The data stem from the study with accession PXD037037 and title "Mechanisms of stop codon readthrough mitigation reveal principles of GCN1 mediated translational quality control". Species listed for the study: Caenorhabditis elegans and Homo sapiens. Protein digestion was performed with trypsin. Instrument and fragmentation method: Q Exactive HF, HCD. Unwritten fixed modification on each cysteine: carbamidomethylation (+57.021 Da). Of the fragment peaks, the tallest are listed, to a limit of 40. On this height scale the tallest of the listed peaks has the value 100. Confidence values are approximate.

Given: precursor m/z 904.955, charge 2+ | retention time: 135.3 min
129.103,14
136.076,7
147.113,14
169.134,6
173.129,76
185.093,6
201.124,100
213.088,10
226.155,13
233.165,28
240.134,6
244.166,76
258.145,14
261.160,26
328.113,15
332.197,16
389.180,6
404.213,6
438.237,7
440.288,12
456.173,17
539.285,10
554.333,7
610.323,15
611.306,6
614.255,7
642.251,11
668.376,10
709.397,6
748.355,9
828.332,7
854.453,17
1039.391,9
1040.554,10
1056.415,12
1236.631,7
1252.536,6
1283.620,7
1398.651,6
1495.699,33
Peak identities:
147.113  y1
244.166  y2
440.288  y4
554.333  y5
668.376  y6
854.453  y7
1283.620  y10
1398.651  y11
1495.699  y12
748.355  y12^2+
201.124  b2
129.103  y1-H2O
226.155  y2-H2O
173.129  a2
185.093  internal PD-CO
213.088  internal PD
328.113  internal PDD
456.173  internal PDDQ
642.251  internal PDDQW
828.332  internal PDDQWW
Interpretation: TVIPDDQWWNNPVPK, 99%
Calculated monoisotopic mass: 1807.8893 Da; Cleavages seen: 10 of 14; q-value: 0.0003; Protein: MOSC domain-containing protein (CELE_F22B8.7, O45394); Residues: 182-196; Protein's organism: Caenorhabditis elegans; Neutral mass: 1807.895 Da; Order taken from the database: T1-V2, D6-W8, P12-V13
Likely also present: FLAAGLNADNLVATYQK, charge 2, m/z 904.98; its peaks: b2 261.160, b3 332.197, y3 438.237, y4 539.285, y5 610.323, y11 1236.631